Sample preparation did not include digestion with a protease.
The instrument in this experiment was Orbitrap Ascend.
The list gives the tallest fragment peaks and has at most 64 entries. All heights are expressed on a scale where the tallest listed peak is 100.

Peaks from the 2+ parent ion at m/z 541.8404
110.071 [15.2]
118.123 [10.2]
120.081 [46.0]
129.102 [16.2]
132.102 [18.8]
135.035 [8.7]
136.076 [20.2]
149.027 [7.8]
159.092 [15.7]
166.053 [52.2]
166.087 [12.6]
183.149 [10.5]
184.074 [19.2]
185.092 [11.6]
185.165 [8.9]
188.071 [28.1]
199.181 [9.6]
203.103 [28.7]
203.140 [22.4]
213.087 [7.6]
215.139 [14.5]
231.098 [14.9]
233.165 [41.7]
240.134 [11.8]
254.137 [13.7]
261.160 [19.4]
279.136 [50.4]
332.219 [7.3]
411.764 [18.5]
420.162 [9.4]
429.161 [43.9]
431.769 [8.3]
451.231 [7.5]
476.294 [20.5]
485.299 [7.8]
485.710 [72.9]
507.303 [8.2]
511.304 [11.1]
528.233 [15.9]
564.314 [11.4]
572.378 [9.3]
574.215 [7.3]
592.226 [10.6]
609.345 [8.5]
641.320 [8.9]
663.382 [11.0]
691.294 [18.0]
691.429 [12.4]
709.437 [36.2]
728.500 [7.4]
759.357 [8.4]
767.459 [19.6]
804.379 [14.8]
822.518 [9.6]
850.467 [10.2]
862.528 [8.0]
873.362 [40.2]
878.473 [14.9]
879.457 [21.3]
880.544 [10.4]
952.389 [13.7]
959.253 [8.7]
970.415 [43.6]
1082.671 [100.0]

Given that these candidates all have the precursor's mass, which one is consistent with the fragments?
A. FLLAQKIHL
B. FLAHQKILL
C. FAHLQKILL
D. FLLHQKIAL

The peptide is FLLHQKIAL (D).

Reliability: confident
Assignments:
mz,ion
1082.671,precursor
120.081,imm(F)
233.165,a2
709.437,y6
203.140,y2
476.294,b8(2+)
767.459,b6
261.160,b2
132.102,y1
411.764,y7(2+)
110.071,imm(H)
511.304,b4
880.544,b7
822.518,y7
572.378,y5
431.769,b7-H2O(2+)
507.303,int. LHQK
862.528,b7-H2O